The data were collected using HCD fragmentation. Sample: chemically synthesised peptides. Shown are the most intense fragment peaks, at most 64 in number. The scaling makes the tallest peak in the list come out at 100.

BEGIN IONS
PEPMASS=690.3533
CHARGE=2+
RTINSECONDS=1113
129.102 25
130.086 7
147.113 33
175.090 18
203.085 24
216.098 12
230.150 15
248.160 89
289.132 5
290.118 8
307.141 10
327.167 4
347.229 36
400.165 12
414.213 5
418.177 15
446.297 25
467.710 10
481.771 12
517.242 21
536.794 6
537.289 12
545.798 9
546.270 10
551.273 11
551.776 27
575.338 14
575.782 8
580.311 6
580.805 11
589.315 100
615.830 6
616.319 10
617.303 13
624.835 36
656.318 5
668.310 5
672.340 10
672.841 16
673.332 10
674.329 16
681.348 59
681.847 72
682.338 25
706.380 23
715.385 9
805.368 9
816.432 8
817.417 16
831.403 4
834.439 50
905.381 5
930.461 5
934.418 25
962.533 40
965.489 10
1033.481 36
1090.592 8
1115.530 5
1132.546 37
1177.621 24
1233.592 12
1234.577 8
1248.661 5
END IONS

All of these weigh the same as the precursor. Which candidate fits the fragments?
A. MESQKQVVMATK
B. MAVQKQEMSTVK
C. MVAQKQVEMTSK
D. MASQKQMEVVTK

MASQKQMEVVTK, candidate D.

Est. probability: 99%
Peak annotations:
  129.102 y1-H2O
  130.086 y1-NH3
  147.113 y1
  175.090 a2
  203.085 b2
  216.098 int SQ
  230.150 y2-H2O
  248.160 y2
  290.118 b3
  347.229 y3
  400.165 b4-H2O
  418.177 b4
  446.297 y4
  467.710 b8++
  481.771 y8++
  517.242 b9++
  536.794 y9-H2O++
  537.289 y9-NH3++
  545.798 y9++
  546.270 b5
  575.338 y5
  580.311 y10-H2O++
  580.805 y10-NH3++
  589.315 y10++
  615.830 y11-H2O++
  616.319 y11-NH3++
  617.303 b11++
  624.835 y11++
  656.318 b6-H2O
  674.329 b6
  681.348 precursor-H2O++
  681.847 precursor-NH3++
  706.380 y6
  805.368 b7
  816.432 y7-H2O
  817.417 y7-NH3
  834.439 y7
  934.418 b8
  962.533 y8
  1033.481 b9
  1090.592 y9
  1115.530 b10-NH3
  1132.546 b10
  1177.621 y10
  1233.592 b11
  1248.661 y11